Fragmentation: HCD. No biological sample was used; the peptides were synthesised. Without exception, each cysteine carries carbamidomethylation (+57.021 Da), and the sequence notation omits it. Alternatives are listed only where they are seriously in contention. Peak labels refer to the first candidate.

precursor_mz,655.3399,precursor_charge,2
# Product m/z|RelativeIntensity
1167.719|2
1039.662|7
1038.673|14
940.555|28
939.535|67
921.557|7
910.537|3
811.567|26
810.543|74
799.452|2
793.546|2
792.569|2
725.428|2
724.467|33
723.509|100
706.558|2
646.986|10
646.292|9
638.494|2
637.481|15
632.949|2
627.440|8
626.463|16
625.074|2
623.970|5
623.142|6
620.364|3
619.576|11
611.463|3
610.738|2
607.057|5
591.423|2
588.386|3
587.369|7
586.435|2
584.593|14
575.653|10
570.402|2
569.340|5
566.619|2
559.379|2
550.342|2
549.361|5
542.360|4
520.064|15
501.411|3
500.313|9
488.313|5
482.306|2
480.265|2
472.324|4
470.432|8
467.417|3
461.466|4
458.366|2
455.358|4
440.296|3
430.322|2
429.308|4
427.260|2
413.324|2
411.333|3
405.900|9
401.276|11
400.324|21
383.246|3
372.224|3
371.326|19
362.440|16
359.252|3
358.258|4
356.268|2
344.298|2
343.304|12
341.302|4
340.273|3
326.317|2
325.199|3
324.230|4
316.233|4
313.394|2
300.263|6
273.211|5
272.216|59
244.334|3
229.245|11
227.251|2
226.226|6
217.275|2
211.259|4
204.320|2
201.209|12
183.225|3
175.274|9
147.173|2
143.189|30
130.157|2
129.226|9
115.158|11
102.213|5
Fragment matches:
383.25,y3-NH3
Suggested sequence: AAEVESPPEPKR
Posterior probability: 0.60
Other candidates: n/a